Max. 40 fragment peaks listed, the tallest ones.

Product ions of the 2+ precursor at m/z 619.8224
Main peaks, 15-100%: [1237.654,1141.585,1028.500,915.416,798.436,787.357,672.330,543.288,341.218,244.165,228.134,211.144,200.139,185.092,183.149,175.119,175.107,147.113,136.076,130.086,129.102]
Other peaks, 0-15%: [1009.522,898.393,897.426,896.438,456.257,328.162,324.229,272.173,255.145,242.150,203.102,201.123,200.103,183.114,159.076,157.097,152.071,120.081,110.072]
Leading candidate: PLLQDESPSPR, near certain
Formula: C53H87N15O19
Precursor error: -0.0 ppm
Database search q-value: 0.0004
Order not shown by the fragments: P8-S9
Annotated peaks: 183.149 a2, 211.144 b2, 1028.500 y9, 915.416 y8, 787.357 y7, 672.330 y6, 543.288 y5, 185.092 int. SP, 175.119 y1, 1141.585 y10, 898.393 y8-NH3, 456.257 y4, 157.097 int. SP-CO, 272.173 y2, 255.145 y2-NH3, 324.229 b3, 242.150 int. LQ

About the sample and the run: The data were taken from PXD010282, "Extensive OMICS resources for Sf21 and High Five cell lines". The study's record names Spodoptera frugiperda and Trichoplusia ni. Experimental condition: strain: Sf21; material: cells; extract: tryptic peptides, high pH reversed-phase prefractionated; method: MaxQuant Andromeda peak list, HCD FTMS. Proteins were proteolysed with trypsin. The software merged each recognised isotope cluster into one peak at charge 1.